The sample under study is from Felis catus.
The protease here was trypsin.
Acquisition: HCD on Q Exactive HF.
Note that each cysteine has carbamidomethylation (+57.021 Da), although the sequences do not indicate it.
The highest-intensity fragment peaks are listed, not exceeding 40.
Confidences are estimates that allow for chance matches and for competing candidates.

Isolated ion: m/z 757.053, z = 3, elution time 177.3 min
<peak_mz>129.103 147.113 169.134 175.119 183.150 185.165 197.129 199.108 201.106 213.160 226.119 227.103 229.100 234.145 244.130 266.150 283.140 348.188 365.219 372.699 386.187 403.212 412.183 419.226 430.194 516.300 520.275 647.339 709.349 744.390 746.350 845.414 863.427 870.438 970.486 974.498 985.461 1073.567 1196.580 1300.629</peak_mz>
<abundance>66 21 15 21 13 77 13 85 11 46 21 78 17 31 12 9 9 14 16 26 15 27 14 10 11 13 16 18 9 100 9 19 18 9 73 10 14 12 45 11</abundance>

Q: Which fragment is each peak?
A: y1 at 175.119, y3 at 403.212, y4 at 516.300, y6 at 744.390, y6++ at 372.699, y8 at 970.486, y10 at 1196.580, b2 at 197.129, b4 at 365.219, b9 at 863.427, b11 at 1073.567, y3-NH3 at 386.187, b9-H2O at 845.414, a2 at 169.134, internal-PE-CO at 199.108, internal-PM-CO at 201.106, internal-APG at 226.119, internal-PE at 227.103, internal-PM at 229.100, internal-PPA at 266.150, internal-PGQ at 283.140, internal-PGQE at 412.183

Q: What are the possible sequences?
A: VPPAPGQESPIPEPEPMLPMR
Assignment confidence: 99%

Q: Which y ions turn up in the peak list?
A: y1, y3, y4, y6, y8 and y10.